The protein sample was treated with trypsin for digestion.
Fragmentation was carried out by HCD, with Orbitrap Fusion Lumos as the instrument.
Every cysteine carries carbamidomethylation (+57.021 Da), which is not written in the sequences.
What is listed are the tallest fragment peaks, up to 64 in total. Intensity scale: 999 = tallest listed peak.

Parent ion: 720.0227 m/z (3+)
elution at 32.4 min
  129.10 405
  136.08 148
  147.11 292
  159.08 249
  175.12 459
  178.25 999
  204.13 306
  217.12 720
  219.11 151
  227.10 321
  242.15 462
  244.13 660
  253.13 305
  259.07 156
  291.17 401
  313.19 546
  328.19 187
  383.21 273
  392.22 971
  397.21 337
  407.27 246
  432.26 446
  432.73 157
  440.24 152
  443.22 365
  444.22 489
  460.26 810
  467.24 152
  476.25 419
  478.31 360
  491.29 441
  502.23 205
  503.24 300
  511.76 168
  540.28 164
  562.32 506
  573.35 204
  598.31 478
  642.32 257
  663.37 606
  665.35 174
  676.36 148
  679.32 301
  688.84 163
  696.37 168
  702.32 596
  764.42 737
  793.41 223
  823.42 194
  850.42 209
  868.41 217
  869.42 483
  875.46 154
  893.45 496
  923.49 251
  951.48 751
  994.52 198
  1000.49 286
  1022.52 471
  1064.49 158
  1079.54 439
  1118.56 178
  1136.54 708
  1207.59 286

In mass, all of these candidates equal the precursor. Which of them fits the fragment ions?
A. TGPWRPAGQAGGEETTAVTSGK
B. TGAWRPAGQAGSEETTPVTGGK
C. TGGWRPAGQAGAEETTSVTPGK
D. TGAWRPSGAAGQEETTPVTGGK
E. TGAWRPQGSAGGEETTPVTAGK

Answer: A, TGPWRPAGQAGGEETTAVTSGK. Matched b and y fragment ions: 20 for A, 4 for B, 4 for C, 4 for D and 4 for E.

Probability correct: 0.99
Matched peaks: 129.10 [y1-H2O] | 147.11 [y1] | 159.08 [b2] | 204.13 [y2] | 291.17 [y3] | 392.22 [y4] | 440.24 [internal-PWR] | 467.24 [b9-H2O(2+)] | 476.25 [b9(2+)] | 491.29 [y5] | 503.24 [y10-NH3(2+)] | 511.76 [b10(2+)] | 540.28 [b11(2+)] | 562.32 [y6] | 598.31 [b5] | 663.37 [y7] | 665.35 [internal-PWRPAG] | 764.42 [y8] | 823.42 [b8] | 850.42 [y18-NH3(2+)] | 875.46 [y9-H2O] | 893.45 [y9] | 951.48 [b9] | 994.52 [a10] | 1000.49 [y20(2+)] | 1022.52 [b10] | 1079.54 [b11] | 1118.56 [b12-H2O] | 1207.59 [y13]